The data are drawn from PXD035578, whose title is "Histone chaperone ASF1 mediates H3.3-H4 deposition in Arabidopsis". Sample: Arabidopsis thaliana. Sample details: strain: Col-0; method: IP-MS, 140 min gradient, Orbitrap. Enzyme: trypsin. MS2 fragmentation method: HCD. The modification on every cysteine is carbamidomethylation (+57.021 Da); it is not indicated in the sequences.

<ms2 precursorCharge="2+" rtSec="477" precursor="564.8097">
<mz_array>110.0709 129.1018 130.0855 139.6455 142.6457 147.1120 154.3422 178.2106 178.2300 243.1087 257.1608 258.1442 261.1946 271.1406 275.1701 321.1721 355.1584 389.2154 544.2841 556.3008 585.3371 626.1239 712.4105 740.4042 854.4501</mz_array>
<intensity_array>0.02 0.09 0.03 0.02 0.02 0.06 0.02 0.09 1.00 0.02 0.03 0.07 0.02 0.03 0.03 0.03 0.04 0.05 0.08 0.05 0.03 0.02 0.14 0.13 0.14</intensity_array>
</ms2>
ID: NRVSSPVNQK
Posterior probability: 0.99
PTMs: none | Calculated mass: 1127.6047 Da | Mass error: +0.1 ppm | Explained intensity: 42% | Bond coverage: 5 of 9 | Stretches of unproven order: N1-S5
Peaks accounted for:
y1 147.1120
y2 275.1701
y3 389.2154
y5 585.3371
b5 544.2841
b6(2+) 321.1721
b7 740.4042
b8 854.4501
y1-18 129.1018
y1-17 130.0855
y2-18 257.1608
y2-17 258.1442
a7 712.4105
precursor-17(2+) 556.3008